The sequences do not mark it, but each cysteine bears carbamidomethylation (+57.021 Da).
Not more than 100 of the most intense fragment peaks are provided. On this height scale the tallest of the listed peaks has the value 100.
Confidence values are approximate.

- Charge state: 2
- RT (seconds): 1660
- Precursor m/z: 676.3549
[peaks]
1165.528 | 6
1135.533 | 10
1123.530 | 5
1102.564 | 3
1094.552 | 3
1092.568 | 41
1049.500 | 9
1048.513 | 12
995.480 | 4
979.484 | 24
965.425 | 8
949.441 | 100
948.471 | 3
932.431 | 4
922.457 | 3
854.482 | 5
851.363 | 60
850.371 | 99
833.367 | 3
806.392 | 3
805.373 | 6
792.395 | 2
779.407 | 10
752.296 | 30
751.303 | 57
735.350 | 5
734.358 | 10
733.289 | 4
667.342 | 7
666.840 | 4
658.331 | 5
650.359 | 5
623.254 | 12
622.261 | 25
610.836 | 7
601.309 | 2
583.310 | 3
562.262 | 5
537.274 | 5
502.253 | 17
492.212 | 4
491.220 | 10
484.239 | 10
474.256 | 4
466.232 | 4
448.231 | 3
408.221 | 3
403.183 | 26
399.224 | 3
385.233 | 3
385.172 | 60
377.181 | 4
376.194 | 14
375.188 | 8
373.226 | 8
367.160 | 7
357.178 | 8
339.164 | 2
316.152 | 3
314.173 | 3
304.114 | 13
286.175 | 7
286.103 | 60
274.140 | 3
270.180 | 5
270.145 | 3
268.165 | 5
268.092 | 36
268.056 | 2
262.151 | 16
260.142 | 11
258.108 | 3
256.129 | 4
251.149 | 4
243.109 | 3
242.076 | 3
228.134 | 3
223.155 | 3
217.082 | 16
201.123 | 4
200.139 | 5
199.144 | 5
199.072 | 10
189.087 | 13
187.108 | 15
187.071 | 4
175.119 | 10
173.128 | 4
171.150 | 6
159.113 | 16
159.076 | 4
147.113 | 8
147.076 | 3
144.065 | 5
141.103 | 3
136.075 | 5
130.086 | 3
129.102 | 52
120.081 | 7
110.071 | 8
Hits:
1. MKLEAEIAQYR (90%)
Elemental formula: C59H98N16O18S; Mass error: -1.0 ppm; Explained intensity: 12%; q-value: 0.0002; Neutral mass: 1350.695 Da
Fragment annotation: 136.075 [imm(Y)], 175.119 [y1], 260.142 [b2], 373.226 [b3], 408.221 [b7²⁺], 448.231 [y3-H2O], 466.232 [y3], 537.274 [y4], 610.836 [y10²⁺], 650.359 [y5], 667.342 [p-H2O²⁺], 779.407 [y6], 979.484 [y8], 1092.568 [y9]
Probable second peptide in the scan: DTSVVVEMDNSR, 2+, precursor 676.31. Ions: 217.082 [b2], 262.151 [y2], 304.114 [b3], 376.194 [y3], 403.183 [b4], 491.220 [y4], 502.253 [b5], 622.261 [y5], 751.303 [y6], 850.371 [y7], 949.441 [y8], 1048.513 [y9], 1135.533 [y10]

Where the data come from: The sample originates from Scophthalmus maximus. Conditions of this sample: material: liver lipid droplets; time: 48 hours post-injection; treatment: PBS injection (control). Protease: trypsin. Instrument and fragmentation method: Q Exactive HF, HCD.